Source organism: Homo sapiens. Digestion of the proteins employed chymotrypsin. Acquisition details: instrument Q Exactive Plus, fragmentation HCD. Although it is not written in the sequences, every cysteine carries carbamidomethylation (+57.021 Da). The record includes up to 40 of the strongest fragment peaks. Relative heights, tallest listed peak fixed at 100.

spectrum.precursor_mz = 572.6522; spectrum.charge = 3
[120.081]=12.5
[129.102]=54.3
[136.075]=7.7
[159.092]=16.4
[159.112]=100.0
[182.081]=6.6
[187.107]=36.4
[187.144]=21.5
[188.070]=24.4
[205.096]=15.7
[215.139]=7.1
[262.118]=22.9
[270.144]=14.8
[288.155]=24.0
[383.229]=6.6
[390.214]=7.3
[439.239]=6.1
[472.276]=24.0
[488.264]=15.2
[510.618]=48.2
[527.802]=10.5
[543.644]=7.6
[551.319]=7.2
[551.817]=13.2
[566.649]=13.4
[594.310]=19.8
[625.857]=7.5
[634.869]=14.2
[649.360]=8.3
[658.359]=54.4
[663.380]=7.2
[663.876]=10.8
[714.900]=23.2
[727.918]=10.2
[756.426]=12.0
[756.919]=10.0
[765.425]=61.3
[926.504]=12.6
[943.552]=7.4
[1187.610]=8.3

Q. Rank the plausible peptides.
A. SVTLKEDGVRGLAKGW
Assignment confidence: very strong, 99%
Could also be: none in contention

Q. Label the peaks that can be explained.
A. y_1 +W (205.096); y_2 +G (262.118); y_3 +K (390.214); y_9 (943.552); y_9²⁺ (472.276); y_11 +ED (1187.610); y_11²⁺ (594.310); y_12²⁺ +K (658.359); y_13²⁺ +L (714.900); y_14²⁺ +T (765.425); y_14³⁺ (510.618); y_15³⁺ +V (543.644); b_2 +SV (187.107); b_3 +T (288.155); b_13²⁺ (663.876); b_14²⁺ +K (727.918); b_15²⁺ +G (756.426); b_3-H2O (270.144); b_4-H2O (383.229); a_2 (159.112); precursor-H2O³⁺ (566.649); internal TL-CO (187.144); internal TL (215.139); imm. W (159.092)